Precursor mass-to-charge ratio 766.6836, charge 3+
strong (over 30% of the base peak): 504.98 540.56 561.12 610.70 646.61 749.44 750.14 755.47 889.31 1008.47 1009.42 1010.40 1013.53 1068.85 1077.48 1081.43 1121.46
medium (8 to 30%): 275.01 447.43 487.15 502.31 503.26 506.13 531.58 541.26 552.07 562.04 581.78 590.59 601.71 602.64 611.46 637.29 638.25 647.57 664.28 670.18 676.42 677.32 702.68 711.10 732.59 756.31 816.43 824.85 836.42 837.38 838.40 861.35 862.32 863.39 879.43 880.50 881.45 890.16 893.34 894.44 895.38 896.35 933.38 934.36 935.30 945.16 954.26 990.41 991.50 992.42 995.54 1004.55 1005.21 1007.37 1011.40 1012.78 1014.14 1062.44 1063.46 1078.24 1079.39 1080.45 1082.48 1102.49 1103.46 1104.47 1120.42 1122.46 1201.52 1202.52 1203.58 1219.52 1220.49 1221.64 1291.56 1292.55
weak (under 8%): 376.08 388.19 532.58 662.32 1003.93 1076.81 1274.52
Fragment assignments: 388.19: y3, 502.31: y4, 676.42: y5, 836.42: y6, 893.34: y7, 1008.47: y8, 1079.39: y9, 540.56: y9++, 1291.56: y11, 646.61: y11++, 879.43: b7, 1007.37: b8, 1120.42: b9, 561.12: b9++, 1219.52: b10, 610.70: b10++, 1012.78: b17++, 1274.52: y11-NH3, 376.08: b3-H2O, 861.35: b7-H2O, 862.32: b7-NH3, 275.01: y2 or b2-H2O, 990.41: b8-NH3 or y8-H2O, 863.39: b7-NH3 isotope, 1009.42: y8 isotope, 1292.55: y11 isotope
Putative IDs:
- EYTEENIQLVADGC(cam)C(pam)NLQK (highly likely)
Modifications: carbamidomethylation on C14 and propionamide on C15
Formula: C95H152N26O36S2
Intensity explained: 28%
Bond coverage: 11 of 18
From protein: Monofunctional C1-tetrahydrofolate synthase, mitochondrial (Mthfd1l, Q3V3R1)
Protein positions: 764-782
Taxon: Mus musculus
Observed mass: 2297.029 Da
Residues the ladder does not order: E1-I7, Q18-K19

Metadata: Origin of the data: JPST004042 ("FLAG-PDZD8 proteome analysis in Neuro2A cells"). The biological material was derived from Mus musculus. Experimental condition: strain: Neuro2A; material: cells; extract: anti-FLAG immunoprecipitate, SDS-PAGE separated. Digest: trypsin. Instrument | LTQ Orbitrap. The fragment scans are low resolution (about ±0.5 m/z).